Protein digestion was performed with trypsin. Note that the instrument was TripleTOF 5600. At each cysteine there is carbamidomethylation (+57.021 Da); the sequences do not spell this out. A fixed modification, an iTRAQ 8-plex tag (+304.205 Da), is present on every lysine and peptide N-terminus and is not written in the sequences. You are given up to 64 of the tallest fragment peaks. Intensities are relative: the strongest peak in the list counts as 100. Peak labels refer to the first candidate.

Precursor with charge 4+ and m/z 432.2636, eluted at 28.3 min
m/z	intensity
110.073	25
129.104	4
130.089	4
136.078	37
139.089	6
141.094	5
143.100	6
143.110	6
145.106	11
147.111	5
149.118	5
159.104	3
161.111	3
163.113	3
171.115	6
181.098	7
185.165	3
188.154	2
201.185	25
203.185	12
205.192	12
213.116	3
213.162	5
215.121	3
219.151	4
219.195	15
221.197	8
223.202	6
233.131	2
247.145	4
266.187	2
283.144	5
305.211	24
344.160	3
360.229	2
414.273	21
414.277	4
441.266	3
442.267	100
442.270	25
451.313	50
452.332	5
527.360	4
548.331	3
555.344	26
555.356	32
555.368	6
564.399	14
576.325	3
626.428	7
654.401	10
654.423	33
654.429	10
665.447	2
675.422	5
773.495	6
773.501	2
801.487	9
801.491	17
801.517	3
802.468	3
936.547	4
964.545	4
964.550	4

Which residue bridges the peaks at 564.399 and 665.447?
The spacing of 101.048 matches threonine (T), whose residue mass is 101.048.

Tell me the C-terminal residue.
Lysine, K.

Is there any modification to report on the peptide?
No modification to report.

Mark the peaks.
y1 +K (451.313), y2 +L (564.399), y3 +T (665.447), b1 +H (442.270), b2 +I (555.356), b3 +V (654.423), b4 +F (801.491), b5 +Y (964.550), a1 (414.277), a2 (527.360), a3 (626.428), a4 (773.495), int. IVF (360.229), imm. H (110.073), imm. Y (136.078), whole tag (305.211)

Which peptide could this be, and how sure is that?
HIVFYPTLK
Estimated probability: 0.90
Next best: none

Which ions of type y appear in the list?
y1, y2 and y3.

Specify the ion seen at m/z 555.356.
The ion at m/z 555.356 is b2, corresponding to the first 2 residues (HI), charge 1+.